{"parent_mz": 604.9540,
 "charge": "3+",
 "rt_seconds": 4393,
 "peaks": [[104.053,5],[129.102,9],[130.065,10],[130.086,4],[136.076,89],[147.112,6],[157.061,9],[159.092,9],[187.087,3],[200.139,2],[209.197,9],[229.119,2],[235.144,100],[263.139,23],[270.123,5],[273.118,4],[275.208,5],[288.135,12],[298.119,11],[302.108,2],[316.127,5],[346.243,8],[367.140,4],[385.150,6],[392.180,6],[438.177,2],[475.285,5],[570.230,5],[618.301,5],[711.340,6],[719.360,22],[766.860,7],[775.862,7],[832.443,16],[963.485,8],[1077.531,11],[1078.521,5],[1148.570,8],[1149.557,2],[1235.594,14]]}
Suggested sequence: YVEWSANMLDEEAKK - confident
PTMs: none | Chemical formula: C80H121N19O27S | Calculated mass: 1811.8400 Da | Share of listed intensity explained: 87% | Stretches of unproven order: Y1-V2, D10-E11
Peak assignments: imm(M) = 104.053, y1-H2O = 129.102, y1-NH3 = 130.086, imm(Y) = 136.076, y1 = 147.112, imm(W) = 159.092, int AK = 200.139, int VE = 229.119, a2 = 235.144, b2 = 263.139, int SAN = 273.118, y2 = 275.208, int EW-CO = 288.135, int EW-H2O = 298.119, int EW = 316.127, y3 = 346.243, b3 = 392.180, y4 = 475.285, y11 2+ = 618.301, y12 2+ = 711.340, y6 = 719.360, y13-H2O 2+ = 766.860, y13 2+ = 775.862, y7 = 832.443, y8 = 963.485, y9 = 1077.531, y10 = 1148.570, y11 = 1235.594

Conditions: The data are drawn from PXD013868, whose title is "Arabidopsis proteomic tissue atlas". Sample species: Arabidopsis thaliana. Experimental condition: strain: Columbia-0; genotype: wild type. Digestion enzyme: trypsin. Run on Q Exactive HF, fragmented with HCD.